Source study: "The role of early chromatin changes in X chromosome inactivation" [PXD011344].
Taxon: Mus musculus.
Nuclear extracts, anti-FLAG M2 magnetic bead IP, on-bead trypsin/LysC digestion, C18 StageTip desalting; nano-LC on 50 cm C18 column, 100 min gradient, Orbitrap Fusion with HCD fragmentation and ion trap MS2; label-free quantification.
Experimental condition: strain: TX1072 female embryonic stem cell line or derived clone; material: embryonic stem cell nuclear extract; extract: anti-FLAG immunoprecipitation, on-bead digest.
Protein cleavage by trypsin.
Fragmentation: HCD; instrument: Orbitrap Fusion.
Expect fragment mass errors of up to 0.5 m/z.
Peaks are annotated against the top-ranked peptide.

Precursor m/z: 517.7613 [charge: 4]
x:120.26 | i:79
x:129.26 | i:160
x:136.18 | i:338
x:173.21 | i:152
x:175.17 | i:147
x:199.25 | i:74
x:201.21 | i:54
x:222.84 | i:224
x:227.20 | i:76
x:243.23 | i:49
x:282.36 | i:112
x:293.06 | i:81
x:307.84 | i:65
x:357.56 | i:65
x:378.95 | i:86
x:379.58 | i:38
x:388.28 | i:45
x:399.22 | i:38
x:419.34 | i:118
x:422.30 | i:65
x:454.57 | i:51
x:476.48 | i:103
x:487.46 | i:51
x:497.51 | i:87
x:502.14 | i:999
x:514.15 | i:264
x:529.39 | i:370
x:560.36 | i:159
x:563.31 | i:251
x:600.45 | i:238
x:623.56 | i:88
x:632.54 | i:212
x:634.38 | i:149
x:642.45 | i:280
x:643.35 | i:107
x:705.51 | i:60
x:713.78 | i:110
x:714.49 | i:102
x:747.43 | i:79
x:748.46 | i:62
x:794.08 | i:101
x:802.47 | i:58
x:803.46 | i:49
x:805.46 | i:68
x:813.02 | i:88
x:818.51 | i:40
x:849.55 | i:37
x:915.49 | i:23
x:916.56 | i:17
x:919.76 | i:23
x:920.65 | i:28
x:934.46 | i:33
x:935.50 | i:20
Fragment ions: 175.17 is y1 +R | 222.84 is y3²⁺ +LR | 378.95 is y8³⁺ | 632.54 is y9²⁺ +E | 713.78 is y10²⁺ +Y | 476.48 is y10³⁺ | 514.15 is y11³⁺ +L | 529.39 is b5 | 642.45 is b6 +L | 805.46 is b7 +Y | 934.46 is b8 +E | 813.02 is b13²⁺ | 623.56 is y9-H2O²⁺ | 227.20 is b2-NH3 | 136.18 is imm(Y) | 643.35 is b6 isotope | 935.50 is b8 isotope
Peptide call: SRLGDLYEEEM[+15.9949]RELRR
Conf.: firm
PTMs: oxidation on M11
Molecular formula: C85H142N28O30S
Mass error: -0.3 ppm
Intensity explained: 40%
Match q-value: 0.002
Protein's organism: Mus musculus
Measured neutral mass: 2067.016 Da